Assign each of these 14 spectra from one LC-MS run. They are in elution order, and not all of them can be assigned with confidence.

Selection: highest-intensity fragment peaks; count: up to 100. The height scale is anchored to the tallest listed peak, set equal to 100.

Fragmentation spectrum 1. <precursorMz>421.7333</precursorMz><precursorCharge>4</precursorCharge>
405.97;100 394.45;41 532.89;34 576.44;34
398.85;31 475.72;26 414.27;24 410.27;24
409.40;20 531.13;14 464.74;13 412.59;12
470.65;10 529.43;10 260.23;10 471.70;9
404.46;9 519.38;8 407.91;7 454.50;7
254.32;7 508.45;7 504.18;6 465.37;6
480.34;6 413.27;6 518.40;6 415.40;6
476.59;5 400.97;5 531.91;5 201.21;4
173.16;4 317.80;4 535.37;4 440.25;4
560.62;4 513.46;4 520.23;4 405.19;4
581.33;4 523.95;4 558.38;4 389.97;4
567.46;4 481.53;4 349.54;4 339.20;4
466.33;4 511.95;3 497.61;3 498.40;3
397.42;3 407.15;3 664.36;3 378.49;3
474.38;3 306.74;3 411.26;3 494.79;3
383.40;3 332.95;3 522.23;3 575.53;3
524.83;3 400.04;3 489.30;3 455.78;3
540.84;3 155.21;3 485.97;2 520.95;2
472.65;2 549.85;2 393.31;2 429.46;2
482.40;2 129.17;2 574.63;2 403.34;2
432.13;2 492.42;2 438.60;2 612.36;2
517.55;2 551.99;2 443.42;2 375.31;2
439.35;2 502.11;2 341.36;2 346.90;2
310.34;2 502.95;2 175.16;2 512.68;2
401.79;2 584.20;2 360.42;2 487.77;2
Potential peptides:
1. CRPLQFQPSKSHKK	35%
Precursor neutral mass: 1682.904 Da
Identified fragments: 260.23 (b2); 394.45 (y3-H2O); 405.97 (y10 3+); 412.59 (y3); 470.65 (y8 2+ or b4); 529.43 (b9 2+)

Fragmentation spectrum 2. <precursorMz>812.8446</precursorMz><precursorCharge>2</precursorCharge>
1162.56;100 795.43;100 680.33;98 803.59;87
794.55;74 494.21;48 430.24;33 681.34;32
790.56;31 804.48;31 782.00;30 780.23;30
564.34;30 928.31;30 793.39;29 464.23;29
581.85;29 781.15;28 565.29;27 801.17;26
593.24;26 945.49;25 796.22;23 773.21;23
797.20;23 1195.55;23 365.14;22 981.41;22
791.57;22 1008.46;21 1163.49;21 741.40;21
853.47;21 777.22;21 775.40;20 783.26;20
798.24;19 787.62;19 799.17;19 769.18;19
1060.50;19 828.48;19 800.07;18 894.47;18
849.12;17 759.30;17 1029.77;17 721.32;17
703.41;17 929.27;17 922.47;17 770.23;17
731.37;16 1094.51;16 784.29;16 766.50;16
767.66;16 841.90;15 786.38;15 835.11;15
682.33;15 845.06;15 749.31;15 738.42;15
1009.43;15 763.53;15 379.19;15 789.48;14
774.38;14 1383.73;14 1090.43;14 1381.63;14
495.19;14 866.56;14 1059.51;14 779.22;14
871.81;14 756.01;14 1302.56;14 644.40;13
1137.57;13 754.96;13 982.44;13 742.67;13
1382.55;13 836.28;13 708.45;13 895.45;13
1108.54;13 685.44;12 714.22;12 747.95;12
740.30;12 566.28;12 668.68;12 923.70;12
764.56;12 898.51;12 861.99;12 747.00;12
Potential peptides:
1. NEDEENTLSVDCTR	90%
Precursor neutral mass: 1623.675 Da
Identified fragments: 379.19 (y3); 494.21 (y4); 495.19 (y4 iso1); 593.24 (y5); 680.33 (y6); 681.34 (y6 iso1); 714.22 (b6-NH3); 731.37 (b6); 756.01 (y13 2+); 775.40 (y7-H2O); 793.39 (y7); 803.59 (precursor-H2O 2+); 894.47 (y8); 895.45 (y8 iso1); 1008.46 (y9); 1009.43 (y9 iso1); 1137.57 (y10); 1381.63 (y12); 1382.55 (y12 iso1)

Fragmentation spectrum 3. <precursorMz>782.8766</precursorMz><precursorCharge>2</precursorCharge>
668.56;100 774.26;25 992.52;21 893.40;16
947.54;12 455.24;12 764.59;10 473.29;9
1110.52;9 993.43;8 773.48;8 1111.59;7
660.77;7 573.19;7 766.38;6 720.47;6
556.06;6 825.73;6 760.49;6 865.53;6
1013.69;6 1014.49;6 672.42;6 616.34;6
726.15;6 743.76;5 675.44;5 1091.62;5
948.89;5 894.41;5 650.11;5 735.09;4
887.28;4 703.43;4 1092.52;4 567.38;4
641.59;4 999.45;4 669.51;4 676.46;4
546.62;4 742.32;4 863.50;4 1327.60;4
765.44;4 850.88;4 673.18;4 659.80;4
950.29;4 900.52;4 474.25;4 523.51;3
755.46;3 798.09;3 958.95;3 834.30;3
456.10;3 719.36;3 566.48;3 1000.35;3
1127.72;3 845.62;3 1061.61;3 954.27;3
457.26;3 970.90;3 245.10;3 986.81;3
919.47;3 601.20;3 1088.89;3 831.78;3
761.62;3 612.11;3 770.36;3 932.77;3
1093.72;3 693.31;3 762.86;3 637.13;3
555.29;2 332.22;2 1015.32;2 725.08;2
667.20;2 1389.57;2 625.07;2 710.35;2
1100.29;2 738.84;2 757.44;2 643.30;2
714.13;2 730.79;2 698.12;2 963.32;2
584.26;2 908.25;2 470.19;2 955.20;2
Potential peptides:
1. NDPFVVDCSDKLGR	90%
Precursor neutral mass: 1563.739 Da
Identified fragments: 455.24 (y4-H2O); 473.29 (y4); 555.29 (b5-H2O); 573.19 (b5); 668.56 (y12 2+); 672.42 (b6); 675.44 (y6); 770.36 (b7-NH3); 893.40 (y8); 894.41 (y8 iso1); 992.52 (y9); 993.43 (y9 iso1); 1091.62 (y10)

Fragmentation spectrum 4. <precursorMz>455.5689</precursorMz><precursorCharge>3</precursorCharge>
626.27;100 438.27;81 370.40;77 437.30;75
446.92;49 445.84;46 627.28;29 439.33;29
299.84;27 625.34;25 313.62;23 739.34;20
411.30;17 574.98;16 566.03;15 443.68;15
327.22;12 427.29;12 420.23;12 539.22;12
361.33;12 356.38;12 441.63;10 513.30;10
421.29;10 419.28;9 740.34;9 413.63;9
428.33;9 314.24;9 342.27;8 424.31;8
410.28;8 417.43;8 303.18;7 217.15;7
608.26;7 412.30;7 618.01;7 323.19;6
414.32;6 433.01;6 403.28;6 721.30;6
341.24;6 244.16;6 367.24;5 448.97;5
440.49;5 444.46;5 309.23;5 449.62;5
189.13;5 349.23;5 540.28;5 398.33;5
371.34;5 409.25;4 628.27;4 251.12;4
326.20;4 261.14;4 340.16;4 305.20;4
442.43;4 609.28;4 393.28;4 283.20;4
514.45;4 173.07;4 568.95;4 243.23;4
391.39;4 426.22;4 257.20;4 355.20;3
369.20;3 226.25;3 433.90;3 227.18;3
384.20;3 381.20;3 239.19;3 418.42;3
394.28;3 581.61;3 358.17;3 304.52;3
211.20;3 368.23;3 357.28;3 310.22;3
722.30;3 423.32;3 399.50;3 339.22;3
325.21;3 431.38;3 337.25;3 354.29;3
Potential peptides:
1. CLKAPILSDSSCK	90%
Precursor neutral mass: 1363.685 Da
Identified fragments: 189.13 (a2); 217.15 (b2); 313.62 (y6 2+ or b6 2+); 327.22 (b3-H2O); 337.25 (y3); 361.33 (b7-H2O 2+ or y7-H2O 2+); 370.40 (b7 2+ or y7 2+); 413.63 (b8 2+); 424.31 (y4); 513.30 (b5); 514.45 (b5 iso1); 539.22 (y5); 540.28 (y5 iso1); 574.98 (y11 2+); 626.27 (y6); 627.28 (y6 iso1); 739.34 (y7); 740.34 (y7 iso1)

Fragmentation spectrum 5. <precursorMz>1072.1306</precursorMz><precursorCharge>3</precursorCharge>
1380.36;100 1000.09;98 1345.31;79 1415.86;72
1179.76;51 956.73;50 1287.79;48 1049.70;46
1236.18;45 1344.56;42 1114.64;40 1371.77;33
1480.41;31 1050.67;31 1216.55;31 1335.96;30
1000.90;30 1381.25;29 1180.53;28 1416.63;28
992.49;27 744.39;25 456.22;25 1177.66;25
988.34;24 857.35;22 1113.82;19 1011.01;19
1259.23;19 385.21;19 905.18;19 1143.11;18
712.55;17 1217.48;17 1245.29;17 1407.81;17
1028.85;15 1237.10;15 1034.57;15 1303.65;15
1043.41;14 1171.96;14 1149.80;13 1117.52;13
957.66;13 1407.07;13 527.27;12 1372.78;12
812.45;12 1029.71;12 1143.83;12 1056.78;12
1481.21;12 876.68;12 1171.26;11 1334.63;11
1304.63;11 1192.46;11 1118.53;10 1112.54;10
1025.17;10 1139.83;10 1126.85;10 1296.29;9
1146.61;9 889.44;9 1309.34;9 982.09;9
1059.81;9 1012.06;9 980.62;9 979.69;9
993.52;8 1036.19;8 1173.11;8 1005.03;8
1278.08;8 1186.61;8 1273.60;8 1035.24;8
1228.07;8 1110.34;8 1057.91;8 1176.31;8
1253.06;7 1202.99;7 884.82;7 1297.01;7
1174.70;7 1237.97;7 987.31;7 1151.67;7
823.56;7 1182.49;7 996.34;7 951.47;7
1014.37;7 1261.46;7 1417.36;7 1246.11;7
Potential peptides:
1. [+42.0106]-AAAEAANCIMEVSCGQAESSEKPNAEDMTSK	90%
Precursor neutral mass: 3213.370 Da
Identified fragments: 385.21 (b4); 456.22 (b5); 527.27 (b6); 712.55 (y13 2+); 744.39 (b8); 812.45 (y15 2+); 857.35 (b9); 876.68 (y16 2+); 905.18 (y17 2+); 956.73 (y18 2+); 987.31 (y28 3+); 988.34 (b10); 992.49 (y9); 993.52 (y9 iso1); 1000.09 (y19 2+); 1049.70 (y20 2+); 1117.52 (b11); 1118.53 (b11 iso1); 1151.67 (b23-H2O 2+); 1179.76 (y22 2+); 1216.55 (b12); 1236.18 (y23 2+); 1253.06 (b25 2+); 1287.79 (y24 2+); 1303.65 (b13); 1304.63 (b13 iso1); 1344.56 (y25 2+); 1380.36 (y26 2+); 1415.86 (y27 2+); 1480.41 (y28 2+)

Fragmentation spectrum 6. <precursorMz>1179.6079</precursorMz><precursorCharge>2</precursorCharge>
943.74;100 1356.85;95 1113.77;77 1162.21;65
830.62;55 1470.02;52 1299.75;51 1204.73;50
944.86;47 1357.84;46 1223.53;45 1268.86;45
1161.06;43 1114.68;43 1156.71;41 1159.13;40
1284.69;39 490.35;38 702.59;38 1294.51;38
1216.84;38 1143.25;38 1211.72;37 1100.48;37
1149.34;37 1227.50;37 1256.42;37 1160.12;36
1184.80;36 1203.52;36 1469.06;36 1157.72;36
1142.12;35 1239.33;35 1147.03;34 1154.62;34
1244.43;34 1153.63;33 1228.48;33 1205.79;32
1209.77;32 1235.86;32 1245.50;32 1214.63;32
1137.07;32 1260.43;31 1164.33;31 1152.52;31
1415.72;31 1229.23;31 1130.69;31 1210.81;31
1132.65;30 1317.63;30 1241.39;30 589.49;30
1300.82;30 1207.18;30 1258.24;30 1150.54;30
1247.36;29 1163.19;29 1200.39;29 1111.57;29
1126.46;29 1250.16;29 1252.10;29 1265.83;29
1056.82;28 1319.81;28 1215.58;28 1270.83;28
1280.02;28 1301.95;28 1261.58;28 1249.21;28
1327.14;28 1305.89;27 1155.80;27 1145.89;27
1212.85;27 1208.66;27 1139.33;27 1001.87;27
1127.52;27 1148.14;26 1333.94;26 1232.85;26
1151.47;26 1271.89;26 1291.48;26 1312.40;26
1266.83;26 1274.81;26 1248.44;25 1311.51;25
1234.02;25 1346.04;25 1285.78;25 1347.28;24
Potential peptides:
1. ELDLSNNCLGDAGILQLVESVR	90%
Precursor neutral mass: 2357.201 Da
Identified fragments: 490.35 (y4); 589.49 (y5); 702.59 (y6); 830.62 (y7); 943.74 (y8); 944.86 (y8 iso1); 1056.82 (y9); 1113.77 (y10); 1114.68 (y10 iso1); 1184.80 (y11); 1284.69 (b13-H2O); 1285.78 (b13-H2O iso1); 1299.75 (y12); 1300.82 (y12 iso1); 1356.85 (y13); 1357.84 (y13 iso1); 1415.72 (b14); 1470.02 (y14)

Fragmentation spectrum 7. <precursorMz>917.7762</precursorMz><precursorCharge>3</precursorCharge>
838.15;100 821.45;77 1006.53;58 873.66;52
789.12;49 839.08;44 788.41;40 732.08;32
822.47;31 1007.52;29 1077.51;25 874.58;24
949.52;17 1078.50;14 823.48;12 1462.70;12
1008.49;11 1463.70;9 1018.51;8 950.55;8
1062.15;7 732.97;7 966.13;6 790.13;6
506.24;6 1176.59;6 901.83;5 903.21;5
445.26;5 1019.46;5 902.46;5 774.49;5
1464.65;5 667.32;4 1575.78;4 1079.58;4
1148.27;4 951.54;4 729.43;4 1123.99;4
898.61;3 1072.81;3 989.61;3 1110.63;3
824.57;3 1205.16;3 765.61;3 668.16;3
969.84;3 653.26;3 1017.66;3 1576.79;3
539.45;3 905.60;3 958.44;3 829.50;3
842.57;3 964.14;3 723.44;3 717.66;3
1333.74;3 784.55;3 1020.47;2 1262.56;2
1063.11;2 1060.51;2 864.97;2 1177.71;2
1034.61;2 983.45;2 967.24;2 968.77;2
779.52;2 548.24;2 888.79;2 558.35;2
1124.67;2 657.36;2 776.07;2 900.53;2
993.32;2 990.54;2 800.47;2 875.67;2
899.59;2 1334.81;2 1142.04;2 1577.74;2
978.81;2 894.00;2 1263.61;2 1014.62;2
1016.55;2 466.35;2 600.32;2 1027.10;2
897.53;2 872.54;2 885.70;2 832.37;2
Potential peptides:
1. FPQLNEWCPFAELVAGQPAFEVCR	90%
Precursor neutral mass: 2750.307 Da
Identified fragments: 506.24 (y4); 600.32 (b5); 653.26 (y5); 729.43 (b6); 732.08 (b12 2+); 788.41 (b13 2+); 821.45 (y7); 822.47 (y7 iso1); 838.15 (b14 2+); 873.66 (b15 2+); 949.52 (y8); 950.55 (y8 iso1); 1006.53 (y9); 1007.52 (y9 iso1); 1018.51 (b8); 1019.46 (b8 iso1); 1060.51 (y10-NH3); 1077.51 (y10); 1078.50 (y10 iso1); 1176.59 (y11); 1177.71 (y11 iso1); 1262.56 (b10); 1263.61 (b10 iso1); 1333.74 (b11); 1334.81 (b11 iso1); 1462.70 (b12); 1463.70 (b12 iso1); 1575.78 (b13); 1576.79 (b13 iso1)

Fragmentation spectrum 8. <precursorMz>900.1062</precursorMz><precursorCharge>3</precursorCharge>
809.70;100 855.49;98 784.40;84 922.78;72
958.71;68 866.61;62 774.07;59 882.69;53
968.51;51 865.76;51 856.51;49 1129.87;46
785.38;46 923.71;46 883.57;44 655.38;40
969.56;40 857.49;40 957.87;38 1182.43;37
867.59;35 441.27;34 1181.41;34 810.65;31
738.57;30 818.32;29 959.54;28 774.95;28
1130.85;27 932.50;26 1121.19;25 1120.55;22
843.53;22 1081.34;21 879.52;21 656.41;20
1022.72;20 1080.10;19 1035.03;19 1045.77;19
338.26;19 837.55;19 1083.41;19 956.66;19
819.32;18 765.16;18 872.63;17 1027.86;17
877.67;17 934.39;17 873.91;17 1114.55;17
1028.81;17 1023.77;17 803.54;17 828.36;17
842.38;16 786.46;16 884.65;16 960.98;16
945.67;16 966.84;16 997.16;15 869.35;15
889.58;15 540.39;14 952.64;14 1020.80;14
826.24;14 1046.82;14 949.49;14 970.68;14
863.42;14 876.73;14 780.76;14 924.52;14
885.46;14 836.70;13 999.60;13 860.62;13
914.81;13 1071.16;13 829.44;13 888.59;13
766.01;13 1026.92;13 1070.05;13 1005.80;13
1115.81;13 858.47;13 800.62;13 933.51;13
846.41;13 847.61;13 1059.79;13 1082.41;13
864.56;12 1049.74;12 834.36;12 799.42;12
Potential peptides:
1. LMAESTGLELSDEVAALLAEDVCYR	90%
Precursor neutral mass: 2697.297 Da
Identified fragments: 338.26 (y2); 441.27 (y3); 540.39 (y4); 655.38 (y5); 656.41 (y5 iso1); 738.57 (b14 2+); 774.07 (b15 2+); 784.40 (y6); 785.38 (y6 iso1); 803.54 (b8); 809.70 (b16 2+); 855.49 (y7); 856.51 (y7 iso1); 922.78 (b18 2+); 932.50 (b9); 933.51 (b9 iso1); 957.87 (b19 2+); 968.51 (y8); 969.56 (y8 iso1); 1022.72 (b20 2+); 1080.10 (b21 2+); 1129.87 (b22 2+); 1181.41 (b23 2+)

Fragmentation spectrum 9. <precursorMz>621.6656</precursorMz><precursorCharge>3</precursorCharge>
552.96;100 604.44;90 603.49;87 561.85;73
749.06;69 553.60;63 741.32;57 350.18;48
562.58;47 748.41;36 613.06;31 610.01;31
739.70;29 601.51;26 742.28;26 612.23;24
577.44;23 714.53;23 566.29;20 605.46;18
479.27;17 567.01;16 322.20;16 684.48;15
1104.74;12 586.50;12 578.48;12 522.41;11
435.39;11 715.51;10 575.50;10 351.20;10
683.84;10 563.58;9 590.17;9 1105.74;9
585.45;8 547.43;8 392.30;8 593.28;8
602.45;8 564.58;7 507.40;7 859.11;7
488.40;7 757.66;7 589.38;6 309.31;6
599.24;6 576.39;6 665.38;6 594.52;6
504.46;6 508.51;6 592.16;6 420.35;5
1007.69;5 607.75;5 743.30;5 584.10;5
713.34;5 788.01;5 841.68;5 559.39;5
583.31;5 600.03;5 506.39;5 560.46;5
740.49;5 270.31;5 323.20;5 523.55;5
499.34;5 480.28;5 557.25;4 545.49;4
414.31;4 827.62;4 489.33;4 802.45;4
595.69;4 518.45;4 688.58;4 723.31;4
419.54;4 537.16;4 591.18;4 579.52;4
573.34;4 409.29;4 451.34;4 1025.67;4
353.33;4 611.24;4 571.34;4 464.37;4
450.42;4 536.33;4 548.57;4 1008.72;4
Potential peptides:
1. YWEMMPPTILIDLLK	99%
Mods: none
Precursor error: +1.5 ppm
Precursor neutral mass: 1861.975 Da
Order not fixed by the main ion series: Y1-W2, P7-T8, D12-K15
Identified fragments: 322.20 (a2); 350.18 (b2); 351.20 (b2 iso1); 414.31 (y7 2+); 479.27 (b3); 480.28 (b3 iso1); 488.40 (y4); 561.85 (y10 2+); 566.29 (b9-H2O 2+); 575.50 (b9 2+); 601.51 (y5); 602.45 (y5 iso1); 714.53 (y6); 715.51 (y6 iso1); 723.31 (b5-H2O); 741.32 (b5); 742.28 (b5 iso1); 827.62 (y7); 1025.67 (y9); 1104.74 (y10-H2O); 1105.74 (y10-H2O iso1)

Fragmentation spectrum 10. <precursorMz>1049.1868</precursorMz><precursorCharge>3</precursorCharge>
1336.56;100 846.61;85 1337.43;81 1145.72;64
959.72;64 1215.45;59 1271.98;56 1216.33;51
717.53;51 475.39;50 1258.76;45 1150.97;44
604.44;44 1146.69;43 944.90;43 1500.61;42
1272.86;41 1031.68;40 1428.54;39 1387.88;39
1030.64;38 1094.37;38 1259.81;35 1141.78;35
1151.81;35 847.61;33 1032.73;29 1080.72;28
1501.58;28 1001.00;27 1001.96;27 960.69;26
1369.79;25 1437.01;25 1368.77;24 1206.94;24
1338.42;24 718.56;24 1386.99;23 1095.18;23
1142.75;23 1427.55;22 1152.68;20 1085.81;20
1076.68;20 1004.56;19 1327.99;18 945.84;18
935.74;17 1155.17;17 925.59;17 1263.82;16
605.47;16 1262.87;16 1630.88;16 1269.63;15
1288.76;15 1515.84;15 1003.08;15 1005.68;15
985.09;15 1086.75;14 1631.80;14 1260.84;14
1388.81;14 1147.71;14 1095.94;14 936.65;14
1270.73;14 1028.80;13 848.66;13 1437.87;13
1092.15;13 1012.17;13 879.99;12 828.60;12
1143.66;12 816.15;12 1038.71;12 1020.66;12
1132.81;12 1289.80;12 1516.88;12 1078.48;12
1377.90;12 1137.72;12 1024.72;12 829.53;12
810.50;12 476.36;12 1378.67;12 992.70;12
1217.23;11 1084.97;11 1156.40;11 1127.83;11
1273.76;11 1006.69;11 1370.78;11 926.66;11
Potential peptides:
1. IHESIVMDLCQVFDQELDALEIETVQK	90%
Precursor neutral mass: 3144.539 Da
Identified fragments: 475.39 (y4); 476.36 (y4 iso1); 604.44 (y5); 605.47 (y5 iso1); 717.53 (y6); 718.56 (y6 iso1); 810.50 (b7); 816.15 (y14 2+ or b14 2+); 846.61 (y7); 847.61 (y7 iso1); 879.99 (b15 2+); 925.59 (b8); 926.66 (b8 iso1); 944.90 (b16 2+); 959.72 (y8); 960.69 (y8 iso1); 1001.00 (b17 2+); 1020.66 (b9-H2O); 1030.64 (y9); 1038.71 (b9); 1094.37 (b19 2+); 1141.78 (b10 or b20-H2O 2+); 1145.72 (y10); 1146.69 (y10 iso1); 1150.97 (b20 2+); 1215.45 (b21 2+); 1258.76 (y11); 1259.81 (y11 iso1); 1262.87 (b22-H2O 2+); 1269.63 (b11); 1270.73 (b11 iso1); 1271.98 (b22 2+); 1336.56 (b23 2+); 1368.77 (b12); 1369.79 (y12-H2O); 1377.90 (b24-H2O 2+); 1386.99 (b24 2+); 1387.88 (y12); 1388.81 (y12 iso1); 1500.61 (b26 2+); 1515.84 (b13 or y13); 1630.88 (y14 or b14)

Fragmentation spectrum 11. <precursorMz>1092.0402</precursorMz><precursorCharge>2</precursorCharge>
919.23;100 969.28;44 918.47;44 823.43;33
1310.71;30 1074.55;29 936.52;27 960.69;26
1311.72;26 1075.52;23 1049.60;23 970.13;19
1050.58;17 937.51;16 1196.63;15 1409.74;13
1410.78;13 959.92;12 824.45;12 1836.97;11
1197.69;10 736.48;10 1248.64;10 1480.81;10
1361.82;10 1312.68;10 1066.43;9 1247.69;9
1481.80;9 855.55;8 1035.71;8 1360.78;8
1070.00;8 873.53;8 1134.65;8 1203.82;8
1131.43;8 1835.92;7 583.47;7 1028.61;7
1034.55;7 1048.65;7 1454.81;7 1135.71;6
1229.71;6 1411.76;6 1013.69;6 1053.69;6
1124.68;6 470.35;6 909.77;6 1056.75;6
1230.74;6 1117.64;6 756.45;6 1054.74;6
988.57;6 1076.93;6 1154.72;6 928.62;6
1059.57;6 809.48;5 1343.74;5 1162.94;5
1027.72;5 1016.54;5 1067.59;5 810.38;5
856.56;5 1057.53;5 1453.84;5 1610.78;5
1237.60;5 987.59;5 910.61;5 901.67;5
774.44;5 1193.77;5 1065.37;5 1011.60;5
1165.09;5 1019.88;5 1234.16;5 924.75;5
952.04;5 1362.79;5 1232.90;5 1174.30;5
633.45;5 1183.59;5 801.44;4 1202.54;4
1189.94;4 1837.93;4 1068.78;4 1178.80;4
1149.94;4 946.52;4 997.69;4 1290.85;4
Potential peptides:
1. VFTPEEAVNFILSCLEDEK	90%
Precursor neutral mass: 2182.066 Da
Identified fragments: 633.45 (y5); 736.48 (y6); 756.45 (b7-H2O); 774.44 (b7); 823.43 (y7); 824.45 (y7 iso1); 855.55 (b8-H2O); 856.56 (b8-H2O iso1); 873.53 (b8); 918.47 (y16 2+); 936.52 (y8); 937.51 (y8 iso1); 969.28 (y17 2+); 987.59 (b9); 1049.60 (y9); 1050.58 (y9 iso1); 1117.64 (b10-NH3); 1134.65 (b10); 1135.71 (b10 iso1); 1196.63 (y10); 1197.69 (y10 iso1); 1229.71 (b11-H2O); 1247.69 (b11); 1310.71 (y11); 1311.72 (y11 iso1); 1343.74 (b12-NH3); 1360.78 (b12); 1409.74 (y12); 1410.78 (y12 iso1); 1480.81 (y13); 1481.80 (y13 iso1); 1835.92 (y16)

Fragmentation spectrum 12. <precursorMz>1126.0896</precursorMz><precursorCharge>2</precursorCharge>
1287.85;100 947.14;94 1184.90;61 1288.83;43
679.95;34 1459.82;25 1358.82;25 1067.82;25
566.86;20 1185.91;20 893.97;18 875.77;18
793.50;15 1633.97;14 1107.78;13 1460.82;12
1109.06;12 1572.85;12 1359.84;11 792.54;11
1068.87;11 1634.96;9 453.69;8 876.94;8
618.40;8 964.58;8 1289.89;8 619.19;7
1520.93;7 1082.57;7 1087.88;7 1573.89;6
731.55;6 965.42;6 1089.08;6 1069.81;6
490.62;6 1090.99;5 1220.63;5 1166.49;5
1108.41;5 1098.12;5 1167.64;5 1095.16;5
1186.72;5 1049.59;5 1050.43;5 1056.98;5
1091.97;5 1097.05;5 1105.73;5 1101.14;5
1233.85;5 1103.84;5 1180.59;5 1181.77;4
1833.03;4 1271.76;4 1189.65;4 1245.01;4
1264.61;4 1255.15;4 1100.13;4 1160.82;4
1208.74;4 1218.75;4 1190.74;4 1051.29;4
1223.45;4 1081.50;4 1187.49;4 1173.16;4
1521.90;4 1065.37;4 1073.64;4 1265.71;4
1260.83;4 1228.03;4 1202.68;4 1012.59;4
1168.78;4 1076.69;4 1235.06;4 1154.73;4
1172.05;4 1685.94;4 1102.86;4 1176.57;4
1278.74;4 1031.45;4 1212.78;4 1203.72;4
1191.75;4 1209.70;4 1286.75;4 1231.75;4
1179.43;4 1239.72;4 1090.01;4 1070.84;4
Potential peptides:
1. [-17.0265]-QLVEIILTACPQDLIQAEDR	90%
Precursor neutral mass: 2250.165 Da
Identified fragments: 618.40 (y5); 679.95 (y12 2+); 731.55 (y6); 792.54 (b7); 875.77 (b8-H2O); 876.94 (b8-H2O iso1); 893.97 (b8); 1067.82 (b10); 1068.87 (b10 iso1); 1087.88 (y9); 1184.90 (y10); 1185.91 (y10 iso1); 1287.85 (y11); 1288.83 (y11 iso1); 1358.82 (y12); 1359.84 (y12 iso1); 1459.82 (y13); 1460.82 (y13 iso1); 1520.93 (b14); 1521.90 (b14 iso1); 1572.85 (y14); 1573.89 (y14 iso1); 1633.97 (b15); 1634.96 (b15 iso1); 1685.94 (y15); 1833.03 (b17)

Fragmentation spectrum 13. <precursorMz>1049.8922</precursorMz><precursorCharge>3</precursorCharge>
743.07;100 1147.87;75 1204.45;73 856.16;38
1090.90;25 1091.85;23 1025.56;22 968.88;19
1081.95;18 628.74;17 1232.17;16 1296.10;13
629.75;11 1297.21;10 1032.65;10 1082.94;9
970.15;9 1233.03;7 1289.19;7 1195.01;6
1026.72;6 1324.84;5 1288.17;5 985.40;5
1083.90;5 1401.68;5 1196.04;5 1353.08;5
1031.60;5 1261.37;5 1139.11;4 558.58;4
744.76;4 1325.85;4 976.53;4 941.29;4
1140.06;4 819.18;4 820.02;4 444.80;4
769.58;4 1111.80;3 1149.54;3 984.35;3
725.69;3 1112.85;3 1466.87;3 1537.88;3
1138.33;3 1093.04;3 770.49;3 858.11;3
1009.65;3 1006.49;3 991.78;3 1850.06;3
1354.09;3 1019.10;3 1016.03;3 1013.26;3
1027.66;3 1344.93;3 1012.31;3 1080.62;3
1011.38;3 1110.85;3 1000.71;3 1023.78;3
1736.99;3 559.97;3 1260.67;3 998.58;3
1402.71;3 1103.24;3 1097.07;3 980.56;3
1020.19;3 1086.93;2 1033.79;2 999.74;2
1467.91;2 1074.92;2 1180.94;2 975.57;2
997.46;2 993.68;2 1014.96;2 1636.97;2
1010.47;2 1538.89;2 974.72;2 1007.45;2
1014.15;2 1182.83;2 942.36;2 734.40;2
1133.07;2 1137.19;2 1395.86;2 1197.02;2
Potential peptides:
1. SVAWNPSPAVCLVAAAVEDSVLLLNPALGDR	90%
Precursor neutral mass: 3146.655 Da
Identified fragments: 558.58 (b5); 628.74 (y6); 968.88 (y9); 991.78 (b10-H2O); 1081.95 (y10); 1082.94 (y10 iso1); 1090.90 (b22 2+); 1180.94 (y11); 1296.10 (y26 2+); 1324.84 (b13); 1325.85 (b13 iso1); 1353.08 (y27 2+); 1395.86 (b14); 1466.87 (b15); 1467.91 (b15 iso1); 1636.97 (b17)

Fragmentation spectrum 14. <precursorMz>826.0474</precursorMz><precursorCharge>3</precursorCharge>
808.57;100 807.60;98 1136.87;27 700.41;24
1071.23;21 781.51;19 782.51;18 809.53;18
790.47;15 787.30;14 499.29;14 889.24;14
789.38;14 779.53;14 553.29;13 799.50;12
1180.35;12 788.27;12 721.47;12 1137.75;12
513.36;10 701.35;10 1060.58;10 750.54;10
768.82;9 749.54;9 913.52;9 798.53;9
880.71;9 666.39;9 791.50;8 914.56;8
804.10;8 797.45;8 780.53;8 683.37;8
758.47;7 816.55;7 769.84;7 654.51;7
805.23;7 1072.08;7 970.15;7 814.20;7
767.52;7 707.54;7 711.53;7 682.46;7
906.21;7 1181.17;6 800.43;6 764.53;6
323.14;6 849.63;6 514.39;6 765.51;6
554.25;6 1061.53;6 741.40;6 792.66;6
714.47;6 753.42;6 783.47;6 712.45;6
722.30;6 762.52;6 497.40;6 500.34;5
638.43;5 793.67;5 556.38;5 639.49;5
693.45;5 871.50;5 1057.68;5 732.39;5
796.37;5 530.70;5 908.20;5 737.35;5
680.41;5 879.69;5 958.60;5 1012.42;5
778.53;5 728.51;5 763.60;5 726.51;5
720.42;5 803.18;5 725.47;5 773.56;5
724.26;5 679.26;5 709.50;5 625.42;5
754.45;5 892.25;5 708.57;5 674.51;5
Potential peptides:
1. DTAQQGVVNFPYDDFIQCVMSV	90%
Precursor neutral mass: 2475.120 Da
Identified fragments: 666.39 (y6); 700.41 (b7); 701.35 (b7 iso1); 779.53 (y7); 780.53 (y7 iso1); 781.51 (b8-H2O); 799.50 (b8); 800.43 (b8 iso1); 913.52 (b9); 1060.58 (b10); 1061.53 (b10 iso1); 1071.23 (b19 2+); 1136.87 (b20 2+); 1180.35 (b21 2+)

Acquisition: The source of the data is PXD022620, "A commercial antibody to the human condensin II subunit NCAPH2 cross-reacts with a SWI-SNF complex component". The sample was sourced from Homo sapiens. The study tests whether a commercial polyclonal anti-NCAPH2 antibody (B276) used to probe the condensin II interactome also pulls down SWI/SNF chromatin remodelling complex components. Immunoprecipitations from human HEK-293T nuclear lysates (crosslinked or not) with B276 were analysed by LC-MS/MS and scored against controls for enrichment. Experimental condition: extract: on-bead tryptic digest of immunoprecipitate; method: Orbitrap Fusion Lumos, 50 cm C18 column. Protease used: trypsin. The fragmentation method was CID. Fragments were measured at unit resolution, so match them within 0.5 m/z.